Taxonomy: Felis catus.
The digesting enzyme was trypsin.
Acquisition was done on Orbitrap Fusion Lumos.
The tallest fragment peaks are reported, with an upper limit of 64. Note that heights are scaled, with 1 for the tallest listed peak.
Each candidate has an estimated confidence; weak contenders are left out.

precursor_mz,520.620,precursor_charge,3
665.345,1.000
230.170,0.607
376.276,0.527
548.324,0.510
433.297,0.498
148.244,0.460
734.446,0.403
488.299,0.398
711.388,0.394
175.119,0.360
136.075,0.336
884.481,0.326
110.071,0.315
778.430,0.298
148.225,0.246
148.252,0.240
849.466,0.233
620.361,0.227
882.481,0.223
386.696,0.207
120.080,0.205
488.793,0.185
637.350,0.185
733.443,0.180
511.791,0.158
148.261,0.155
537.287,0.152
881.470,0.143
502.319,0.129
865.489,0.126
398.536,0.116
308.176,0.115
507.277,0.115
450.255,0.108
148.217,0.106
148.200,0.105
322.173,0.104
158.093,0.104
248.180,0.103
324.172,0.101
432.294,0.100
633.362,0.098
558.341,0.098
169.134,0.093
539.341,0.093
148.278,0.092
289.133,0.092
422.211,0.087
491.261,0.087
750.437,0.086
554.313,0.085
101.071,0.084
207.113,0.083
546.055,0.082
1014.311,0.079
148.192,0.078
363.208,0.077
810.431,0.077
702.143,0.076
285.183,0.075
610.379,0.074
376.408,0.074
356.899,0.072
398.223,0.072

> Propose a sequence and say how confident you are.
[+229.1629]-GYSQLAYDGK[+229.1629]
Reliability: 99%

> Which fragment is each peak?
imm(Q) = 101.071, imm(Y) = 136.075, whole tag = 230.170, y1 = 376.276, y2 = 433.297, b2 = 450.255, b3 = 537.287, y3 = 548.324, a4 = 637.350, b4 = 665.345, y4 = 711.388, a5 = 750.437, b5 = 778.430, b6 = 849.466

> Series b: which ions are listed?
b2, b3, b4, b5 and b6.

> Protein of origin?
MHC class I antigen (FLA-E, A0A516V1D3), residues 136 to 145 (shared; other genes: 1).

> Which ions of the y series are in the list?
y1, y2, y3 and y4.